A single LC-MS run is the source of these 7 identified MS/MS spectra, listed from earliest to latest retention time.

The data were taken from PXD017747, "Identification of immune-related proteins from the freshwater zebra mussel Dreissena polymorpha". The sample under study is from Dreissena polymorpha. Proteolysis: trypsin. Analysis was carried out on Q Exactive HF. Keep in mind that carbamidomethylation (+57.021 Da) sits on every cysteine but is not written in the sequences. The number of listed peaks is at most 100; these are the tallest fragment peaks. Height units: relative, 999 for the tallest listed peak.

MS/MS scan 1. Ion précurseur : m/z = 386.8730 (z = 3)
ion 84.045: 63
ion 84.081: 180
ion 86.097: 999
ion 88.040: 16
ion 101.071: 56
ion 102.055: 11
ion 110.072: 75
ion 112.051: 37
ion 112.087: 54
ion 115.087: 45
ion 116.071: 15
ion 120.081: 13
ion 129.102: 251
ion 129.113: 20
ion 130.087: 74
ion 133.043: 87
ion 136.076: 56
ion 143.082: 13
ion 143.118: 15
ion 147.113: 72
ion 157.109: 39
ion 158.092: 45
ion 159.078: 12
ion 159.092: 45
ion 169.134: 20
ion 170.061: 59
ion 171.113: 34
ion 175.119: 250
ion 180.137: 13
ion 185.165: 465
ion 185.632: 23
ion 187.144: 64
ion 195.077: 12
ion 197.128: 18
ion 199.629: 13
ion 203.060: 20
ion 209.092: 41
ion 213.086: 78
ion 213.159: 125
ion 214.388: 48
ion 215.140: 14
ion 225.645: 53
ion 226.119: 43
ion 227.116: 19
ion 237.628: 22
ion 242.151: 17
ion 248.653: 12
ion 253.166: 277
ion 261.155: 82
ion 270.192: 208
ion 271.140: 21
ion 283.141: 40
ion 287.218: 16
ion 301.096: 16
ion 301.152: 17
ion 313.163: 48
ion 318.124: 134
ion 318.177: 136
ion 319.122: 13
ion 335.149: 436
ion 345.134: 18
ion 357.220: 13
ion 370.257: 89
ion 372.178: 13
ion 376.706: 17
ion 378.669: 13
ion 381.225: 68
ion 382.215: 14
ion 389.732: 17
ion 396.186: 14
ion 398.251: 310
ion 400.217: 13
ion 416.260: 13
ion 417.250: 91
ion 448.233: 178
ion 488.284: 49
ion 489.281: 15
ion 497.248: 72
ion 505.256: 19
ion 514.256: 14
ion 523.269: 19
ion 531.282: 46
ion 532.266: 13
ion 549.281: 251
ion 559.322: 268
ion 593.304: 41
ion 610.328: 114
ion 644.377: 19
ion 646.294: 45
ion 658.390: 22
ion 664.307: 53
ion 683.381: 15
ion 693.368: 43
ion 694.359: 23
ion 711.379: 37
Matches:
#1 LRQPDTICR (prob. 99%)
What each peak is: 86.097 (imm L/I) | 335.149 (y2) | 398.251 (b3) | 253.166 (b2-NH3) | 549.281 (y4) | 175.119 (y1) | 270.192 (b2) | 448.233 (y3) | 318.124 (y2-NH3) | 610.328 (b5) | 370.257 (a3) | 133.043 (imm C(cam)) | 213.086 (int. PD) | 497.248 (int. RQPD) | 381.225 (b3-NH3) | 187.144 (int. TI-CO) | 84.045 (imm Q-NH3) | 101.071 (imm Q) | 112.087 (imm R-NH3) | 664.307 (y5) | 646.294 (y5-H2O) | 158.092 (y1-NH3) | 226.119 (int. QP) | 693.368 (b6-H2O) | 593.304 (b5-NH3) | 157.109 (y1-H2O) | 711.379 (b6) | 129.113 (imm R) | 523.269 (y8++) | 197.128 (int. TI-H2O) | 88.040 (imm D) | 683.381 (a6) | 215.140 (int. TI) | 514.256 (y8-H2O++) | 372.178 (y6-H2O++) | 199.629 (b3++)
Likely interfering peptide: LVAAVGNK, charge 2, m/z 386.24; its peaks: 147.113 (y1) | 213.159 (b2) | 261.155 (y2) | 318.177 (y3) | 488.284 (y5) | 559.322 (y6) | 658.390 (y7)

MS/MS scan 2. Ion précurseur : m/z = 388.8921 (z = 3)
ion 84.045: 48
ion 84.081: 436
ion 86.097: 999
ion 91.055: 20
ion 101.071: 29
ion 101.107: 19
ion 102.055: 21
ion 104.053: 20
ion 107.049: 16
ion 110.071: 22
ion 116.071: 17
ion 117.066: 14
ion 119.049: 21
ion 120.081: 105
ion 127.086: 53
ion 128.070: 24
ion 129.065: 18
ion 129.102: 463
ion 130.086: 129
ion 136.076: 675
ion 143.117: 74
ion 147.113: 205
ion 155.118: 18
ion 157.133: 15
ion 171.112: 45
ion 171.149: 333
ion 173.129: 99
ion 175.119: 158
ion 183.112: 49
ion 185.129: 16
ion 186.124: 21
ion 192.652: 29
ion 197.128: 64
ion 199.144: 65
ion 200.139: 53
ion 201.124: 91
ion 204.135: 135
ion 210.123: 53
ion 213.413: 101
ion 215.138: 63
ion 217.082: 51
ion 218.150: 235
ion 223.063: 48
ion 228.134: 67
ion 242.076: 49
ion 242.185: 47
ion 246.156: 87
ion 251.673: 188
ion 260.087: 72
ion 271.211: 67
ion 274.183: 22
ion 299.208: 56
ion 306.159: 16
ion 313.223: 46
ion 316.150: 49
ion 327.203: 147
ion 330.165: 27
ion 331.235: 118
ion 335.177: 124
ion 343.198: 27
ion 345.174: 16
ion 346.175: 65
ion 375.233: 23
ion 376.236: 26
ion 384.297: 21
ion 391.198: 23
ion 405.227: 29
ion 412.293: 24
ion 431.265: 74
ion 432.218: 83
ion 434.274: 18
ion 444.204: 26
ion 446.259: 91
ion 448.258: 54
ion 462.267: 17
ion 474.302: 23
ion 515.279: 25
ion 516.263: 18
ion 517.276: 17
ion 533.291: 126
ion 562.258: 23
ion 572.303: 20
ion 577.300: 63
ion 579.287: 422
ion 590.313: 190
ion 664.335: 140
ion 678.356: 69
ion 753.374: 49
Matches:
#1 IKAVYGSDLAK (prob. 99%)
What each peak is: 86.097 (imm L/I) | 136.076 (imm Y) | 129.102 (y1-H2O) | 84.081 (imm K-NH3) | 218.150 (y2) | 147.113 (y1) | 590.313 (y6) | 130.086 (y1-NH3) | 533.291 (y5) | 331.235 (y3) | 201.124 (y2-NH3) | 446.259 (y4) | 260.087 (int. GSD) | 299.208 (int. KAV) | 200.139 (y2-H2O) | 316.150 (int. SDL) | 753.374 (y7) | 242.076 (int. GSD-H2O) | 242.185 (b2) | 313.223 (b3) | 515.279 (y5-H2O) | 412.293 (b4) | 391.198 (int. AVYG) | 384.297 (a4) | 572.303 (y6-H2O) | 101.107 (imm K) | 516.263 (y5-NH3) | 462.267 (int. KAVY)

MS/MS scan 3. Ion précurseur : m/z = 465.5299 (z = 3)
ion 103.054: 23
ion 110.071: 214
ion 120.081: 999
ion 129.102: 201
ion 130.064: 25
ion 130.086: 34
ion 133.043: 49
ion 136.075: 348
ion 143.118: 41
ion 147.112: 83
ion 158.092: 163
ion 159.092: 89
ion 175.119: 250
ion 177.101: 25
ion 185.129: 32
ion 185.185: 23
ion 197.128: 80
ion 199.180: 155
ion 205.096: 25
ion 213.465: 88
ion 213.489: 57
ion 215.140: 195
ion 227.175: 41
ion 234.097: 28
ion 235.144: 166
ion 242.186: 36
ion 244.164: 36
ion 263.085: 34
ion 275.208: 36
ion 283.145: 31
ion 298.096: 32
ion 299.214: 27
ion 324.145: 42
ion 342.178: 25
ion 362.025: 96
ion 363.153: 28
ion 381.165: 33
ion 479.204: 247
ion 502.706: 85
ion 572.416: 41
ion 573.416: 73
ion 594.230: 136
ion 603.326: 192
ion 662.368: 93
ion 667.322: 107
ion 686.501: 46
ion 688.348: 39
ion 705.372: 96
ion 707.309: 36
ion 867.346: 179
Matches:
#1 FGWHCLDGSCR (prob. 99%)
What each peak is: 120.081 (imm F) | 175.119 (y1) | 479.204 (y4) | 110.071 (imm H) | 867.346 (y7) | 158.092 (y1-NH3) | 594.230 (y5) | 159.092 (imm W) | 502.706 (y8++) | 133.043 (imm C(cam)) | 324.145 (int. WH) | 707.309 (y6) | 381.165 (int. GWH) | 298.096 (int. HC) | 177.101 (a2) | 205.096 (b2)

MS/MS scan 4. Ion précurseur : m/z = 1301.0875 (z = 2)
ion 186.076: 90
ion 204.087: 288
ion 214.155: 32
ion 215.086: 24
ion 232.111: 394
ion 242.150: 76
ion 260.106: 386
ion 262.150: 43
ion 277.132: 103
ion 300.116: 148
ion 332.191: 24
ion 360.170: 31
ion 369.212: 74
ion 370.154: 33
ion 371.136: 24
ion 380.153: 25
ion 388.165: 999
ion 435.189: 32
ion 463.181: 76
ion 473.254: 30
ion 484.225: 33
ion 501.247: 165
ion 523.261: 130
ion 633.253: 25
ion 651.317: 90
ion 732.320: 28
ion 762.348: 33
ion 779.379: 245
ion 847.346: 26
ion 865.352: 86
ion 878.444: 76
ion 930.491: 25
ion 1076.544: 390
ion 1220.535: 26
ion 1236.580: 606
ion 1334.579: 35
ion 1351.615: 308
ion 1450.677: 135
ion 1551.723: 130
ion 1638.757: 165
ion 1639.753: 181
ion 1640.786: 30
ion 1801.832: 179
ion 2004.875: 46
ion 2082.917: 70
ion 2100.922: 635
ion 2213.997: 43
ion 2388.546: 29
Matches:
#1 CVQLPSDYSTVDCPTVQQNFSR (prob. 99%)
What each peak is: 388.165 (b3) | 2100.922 (y18) | 1236.580 (y10) | 232.111 (a2) | 1076.544 (y9) | 260.106 (b2) | 1351.615 (y11) | 779.379 (y6) | 1639.753 (y14 M+1) | 1801.832 (y15) | 1638.757 (y14) | 501.247 (b4) | 300.116 (int. PSD) | 1450.677 (y12) | 523.261 (y4) | 1551.723 (y13) | 651.317 (y5) | 242.150 (int. QL) | 463.181 (int. PSDY) | 878.444 (y7) | 2082.917 (y18-H2O) | 262.150 (y2) | 2213.997 (y19) | 1334.579 (y11-NH3) | 762.348 (y6-NH3) | 484.225 (b4-NH3) | 370.154 (b3-H2O) | 214.155 (int. QL-CO) | 360.170 (a3) | 473.254 (a4) | 371.136 (b3-NH3)

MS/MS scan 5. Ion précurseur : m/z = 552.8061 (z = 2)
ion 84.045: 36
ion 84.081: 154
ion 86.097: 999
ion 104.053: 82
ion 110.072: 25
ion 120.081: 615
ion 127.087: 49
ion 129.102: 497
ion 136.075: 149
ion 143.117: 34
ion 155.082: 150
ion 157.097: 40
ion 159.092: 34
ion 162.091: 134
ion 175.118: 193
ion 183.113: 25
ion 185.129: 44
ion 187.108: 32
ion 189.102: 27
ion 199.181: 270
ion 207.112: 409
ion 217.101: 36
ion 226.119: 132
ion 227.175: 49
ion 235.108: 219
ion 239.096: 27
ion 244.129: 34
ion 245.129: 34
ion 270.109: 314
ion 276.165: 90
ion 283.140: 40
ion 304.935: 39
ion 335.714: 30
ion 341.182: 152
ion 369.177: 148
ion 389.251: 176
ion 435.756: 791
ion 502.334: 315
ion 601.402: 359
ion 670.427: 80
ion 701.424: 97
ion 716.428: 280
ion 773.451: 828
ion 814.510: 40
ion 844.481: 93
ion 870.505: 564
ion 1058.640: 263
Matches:
#1 FSPGDVLLTR (prob. 99%)
What each peak is: 86.097 (imm L/I) | 773.451 (y7) | 435.756 (y8++) | 120.081 (imm F) | 870.505 (y8) | 207.112 (a2) | 601.402 (y5) | 502.334 (y4) | 270.109 (int. PGD) | 716.428 (y6) | 199.181 (int. LL-CO) | 235.108 (b2) | 175.118 (y1) | 389.251 (y3) | 155.082 (int. PG) | 369.177 (int. PGDV) | 276.165 (y2) | 227.175 (int. LL) | 127.087 (int. PG-CO)

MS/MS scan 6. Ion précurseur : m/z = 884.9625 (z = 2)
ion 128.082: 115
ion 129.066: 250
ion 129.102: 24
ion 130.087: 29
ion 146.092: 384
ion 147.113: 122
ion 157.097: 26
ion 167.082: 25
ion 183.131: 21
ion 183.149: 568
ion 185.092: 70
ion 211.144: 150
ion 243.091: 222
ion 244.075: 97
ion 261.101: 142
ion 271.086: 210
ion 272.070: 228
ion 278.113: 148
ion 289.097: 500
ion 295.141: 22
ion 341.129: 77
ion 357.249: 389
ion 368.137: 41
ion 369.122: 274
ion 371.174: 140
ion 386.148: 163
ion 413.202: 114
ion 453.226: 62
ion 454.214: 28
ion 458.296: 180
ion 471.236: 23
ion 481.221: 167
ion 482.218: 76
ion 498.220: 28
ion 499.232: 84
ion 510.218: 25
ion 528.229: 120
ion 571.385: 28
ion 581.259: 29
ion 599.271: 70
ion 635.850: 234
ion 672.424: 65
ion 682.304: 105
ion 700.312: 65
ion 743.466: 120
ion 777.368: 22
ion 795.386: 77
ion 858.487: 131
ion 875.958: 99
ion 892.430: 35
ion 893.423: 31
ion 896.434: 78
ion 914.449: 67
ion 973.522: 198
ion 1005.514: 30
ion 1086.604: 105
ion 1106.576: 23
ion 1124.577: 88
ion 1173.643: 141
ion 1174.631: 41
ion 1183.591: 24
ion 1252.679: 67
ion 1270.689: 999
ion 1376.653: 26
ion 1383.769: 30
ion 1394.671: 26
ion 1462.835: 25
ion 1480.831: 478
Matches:
#1 QCPLPSIDDATITPIK (prob. 99%)
What each peak is: 1270.689 (y12) | 183.149 (int. PL-CO) | 289.097 (b2) | 1480.831 (y14) | 357.249 (y3) | 369.122 (b3-NH3) | 635.850 (y12++) | 272.070 (b2-NH3) | 271.086 (b2-H2O) | 973.522 (y9) | 458.296 (y4) | 481.221 (b4-H2O) | 386.148 (b3) | 211.144 (int. PL) | 261.101 (a2) | 1173.643 (y11) | 371.174 (int. CPL) | 858.487 (y8) | 147.113 (y1) | 528.229 (int. PSIDD) | 743.466 (y7) | 413.202 (int. PSID) | 1086.604 (y10) | 875.958 (p-H2O++) | 499.232 (b4) | 599.271 (int. PSIDDA) | 185.092 (int. PS) | 1252.679 (y12-H2O) | 672.424 (y6) | 368.137 (b3-H2O) | 893.423 (b8-H2O) | 1383.769 (y13) | 130.087 (y1-NH3) | 571.385 (y5) | 157.097 (int. PS-CO) | 1394.671 (b13-H2O) | 1462.835 (y14-H2O) | 167.082 (int. PS-H2O) | 129.102 (y1-H2O) | 471.236 (a4)

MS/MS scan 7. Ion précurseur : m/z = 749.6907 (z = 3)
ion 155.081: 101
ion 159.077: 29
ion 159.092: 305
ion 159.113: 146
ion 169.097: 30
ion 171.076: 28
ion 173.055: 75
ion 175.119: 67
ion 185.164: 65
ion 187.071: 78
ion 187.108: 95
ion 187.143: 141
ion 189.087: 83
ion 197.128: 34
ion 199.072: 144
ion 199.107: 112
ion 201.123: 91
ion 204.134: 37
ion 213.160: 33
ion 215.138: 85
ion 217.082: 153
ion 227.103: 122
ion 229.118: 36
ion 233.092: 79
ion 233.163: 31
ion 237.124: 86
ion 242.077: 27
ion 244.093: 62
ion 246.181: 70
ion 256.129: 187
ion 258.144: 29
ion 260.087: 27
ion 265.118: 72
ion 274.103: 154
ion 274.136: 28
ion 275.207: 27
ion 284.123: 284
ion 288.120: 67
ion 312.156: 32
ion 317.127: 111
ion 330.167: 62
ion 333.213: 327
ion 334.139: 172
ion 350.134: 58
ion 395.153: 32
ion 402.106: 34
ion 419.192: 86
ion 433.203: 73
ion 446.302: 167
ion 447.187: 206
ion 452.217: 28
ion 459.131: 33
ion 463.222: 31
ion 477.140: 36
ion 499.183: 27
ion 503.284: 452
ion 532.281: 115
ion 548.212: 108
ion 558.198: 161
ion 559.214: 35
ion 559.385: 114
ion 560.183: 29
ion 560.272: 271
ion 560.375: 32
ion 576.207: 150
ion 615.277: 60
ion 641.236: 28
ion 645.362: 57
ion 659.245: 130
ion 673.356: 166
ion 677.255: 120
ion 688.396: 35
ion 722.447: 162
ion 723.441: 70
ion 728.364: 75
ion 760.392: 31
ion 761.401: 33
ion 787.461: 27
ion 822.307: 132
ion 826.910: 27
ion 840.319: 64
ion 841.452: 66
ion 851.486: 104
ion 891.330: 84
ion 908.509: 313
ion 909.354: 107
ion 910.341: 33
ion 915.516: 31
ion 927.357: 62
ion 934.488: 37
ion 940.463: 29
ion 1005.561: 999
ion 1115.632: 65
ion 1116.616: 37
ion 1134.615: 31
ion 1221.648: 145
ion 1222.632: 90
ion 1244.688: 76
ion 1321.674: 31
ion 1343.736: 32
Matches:
#1 DGSCGVTYSVSEPGEYLISVK (prob. 99%)
What each peak is: 1005.561 (y9) | 503.284 (y9++) | 333.213 (y3) | 908.509 (y8) | 284.123 (int. EPG) | 560.272 (int. PGEYL) | 447.187 (int. PGEY) | 446.302 (y4) | 673.356 (int. PGEYLI) | 722.447 (y6) | 558.198 (b6-H2O) | 217.082 (int. SE) | 576.207 (b6) | 159.113 (int. SV-CO) | 1221.648 (y11) | 199.072 (int. SE-H2O) | 822.307 (b8-H2O) | 659.245 (b7-H2O) | 227.103 (int. EP) | 677.255 (b7) | 559.385 (y5) | 199.107 (int. EP-CO) | 317.127 (int. CGV) | 548.212 (a6) | 851.486 (y7) | 155.081 (int. PG) | 187.108 (int. SV) | 201.123 (int. VT) | 237.124 (int. TY-CO) | 215.138 (y4-NH3++) | 189.087 (int. SE-CO) | 187.071 (int. GE) | 173.055 (b2) | 265.118 (int. TY) | 246.181 (y2) | 840.319 (b8) | 927.357 (b9) | 350.134 (int. GEY) | 477.140 (b5) | 402.106 (b4-H2O) | 459.131 (b5-H2O) | 463.222 (int. GEYL) | 1134.615 (y10) | 169.097 (int. SV-H2O) | 159.077 (int. GE-CO) | 258.144 (int. GVT) | 260.087 (b3) | 242.077 (b3-H2O)